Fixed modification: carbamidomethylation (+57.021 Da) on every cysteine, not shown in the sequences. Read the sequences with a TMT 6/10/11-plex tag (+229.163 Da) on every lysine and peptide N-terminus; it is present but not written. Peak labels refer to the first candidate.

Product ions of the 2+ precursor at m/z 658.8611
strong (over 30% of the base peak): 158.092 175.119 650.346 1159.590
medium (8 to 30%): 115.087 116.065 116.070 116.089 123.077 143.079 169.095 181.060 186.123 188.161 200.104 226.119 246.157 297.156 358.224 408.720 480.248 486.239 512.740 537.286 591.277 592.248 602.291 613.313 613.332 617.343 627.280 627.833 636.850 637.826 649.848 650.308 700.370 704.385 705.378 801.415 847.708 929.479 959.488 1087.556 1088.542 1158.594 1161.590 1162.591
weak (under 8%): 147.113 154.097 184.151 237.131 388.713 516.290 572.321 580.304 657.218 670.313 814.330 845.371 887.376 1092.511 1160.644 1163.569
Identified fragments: {"158.09": "y(1)-NH3", "175.12": "y(1)", "246.16": "y(2)", "297.16": "int(PQA)", "358.22": "b(1)", "480.25": "y(10)²⁺", "516.29": "b(3)", "613.33": "y(6)", "617.34": "b(4)", "649.85": "p-H2O²⁺", "650.35": "p-NH3²⁺", "700.37": "y(7)", "704.39": "b(5)", "801.42": "b(6)", "929.48": "b(7)", "959.49": "y(10)"}
Peptide call: QGTTSPQAAAR
Match probability: 99%
Next best: -
Modified residues: only the fixed ones
Molecular formula: C51[13C]4H94N17[15N]O19
Calculated monoisotopic mass: 1315.7047 Da
Mass error: +2.2 ppm
Backbone bonds with an ion: 8 of 10
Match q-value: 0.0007
Protein match: Guanylate cyclase domain-containing protein (HaLaN_19969, A0A699ZKF6)
Residues: 705-715

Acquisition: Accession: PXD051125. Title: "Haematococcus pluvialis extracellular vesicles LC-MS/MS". The sample: organism: Haematococcus pluvialis; material: extracellular vesicles from culture medium; treatment: high light (350 µmol/m2/s) and sodium acetate (45 mM) stress; extract: exosome protein extraction kit, tryptic peptides; method: TMT labelling, HPLC fractionation, LC-MS/MS. The proteins were cleaved with trypsin.